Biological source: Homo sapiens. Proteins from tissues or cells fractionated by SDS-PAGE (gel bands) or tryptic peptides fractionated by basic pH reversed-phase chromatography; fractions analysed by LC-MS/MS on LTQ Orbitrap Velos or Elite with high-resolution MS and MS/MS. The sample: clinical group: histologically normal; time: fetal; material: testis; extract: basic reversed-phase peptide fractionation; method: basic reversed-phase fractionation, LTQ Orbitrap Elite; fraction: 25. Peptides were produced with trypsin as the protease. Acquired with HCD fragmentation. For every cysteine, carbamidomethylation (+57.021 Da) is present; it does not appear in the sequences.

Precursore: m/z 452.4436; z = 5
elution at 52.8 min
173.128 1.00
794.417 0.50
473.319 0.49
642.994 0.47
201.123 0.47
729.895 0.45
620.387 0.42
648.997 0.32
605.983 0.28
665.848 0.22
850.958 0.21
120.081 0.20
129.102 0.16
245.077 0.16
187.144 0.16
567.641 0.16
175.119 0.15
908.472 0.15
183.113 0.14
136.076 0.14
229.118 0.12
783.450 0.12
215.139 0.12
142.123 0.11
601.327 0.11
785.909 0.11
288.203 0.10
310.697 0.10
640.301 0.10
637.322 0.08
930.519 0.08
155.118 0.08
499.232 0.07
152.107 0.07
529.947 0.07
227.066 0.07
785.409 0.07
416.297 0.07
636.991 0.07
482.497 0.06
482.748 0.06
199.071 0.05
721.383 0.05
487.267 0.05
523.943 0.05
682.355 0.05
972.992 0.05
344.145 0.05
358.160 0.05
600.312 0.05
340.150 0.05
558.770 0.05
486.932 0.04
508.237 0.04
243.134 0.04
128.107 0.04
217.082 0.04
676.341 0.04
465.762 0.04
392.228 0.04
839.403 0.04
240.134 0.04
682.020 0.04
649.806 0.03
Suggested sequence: LTVEDLEKERDFYFGKLR
Probability: 99%
Chemical formula: C103H160N26O31
Precursor mass error: +3.2 ppm
Share of listed intensity explained: 81%
Source protein: Microtubule-associated protein RP/EB family member 1 (MAPRE1, Q15691)
Position in protein: 205-222
Observed mass: 2257.182 Da
Order not shown by the fragments: L1-T2, R10-D11
Identified fragments: 175.119 y1+ | 288.203 y2+ | 416.297 y3+ | 473.319 y4+ | 620.387 y5+ | 310.697 y5++ | 783.450 y6+ | 392.228 y6++ | 930.519 y7+ | 465.762 y7++ | 601.327 y9++ | 665.848 y10++ | 729.895 y11++ | 486.932 y11+++ | 794.417 y12++ | 529.947 y12+++ | 850.958 y13++ | 567.641 y13+++ | 908.472 y14++ | 605.983 y14+++ | 972.992 y15++ | 648.997 y15+++ | 682.020 y16+++ | 215.139 b2+ | 721.383 y11-NH3++ | 785.409 y12-H2O++ | 785.909 y12-NH3++ | 187.144 a2+ | 173.128 TV-CO internal | 183.113 TV-H2O internal | 201.123 TV internal | 217.082 ED-CO internal | 227.066 ED-H2O internal | 229.118 VE internal | 243.134 LE internal | 245.077 ED internal | 340.150 EDL-H2O internal | 344.145 VED internal | 358.160 EDL internal | 120.081 Imm-F | 136.076 Imm-Y | 487.267 y11+++ 13C | 682.355 y16+++ 13C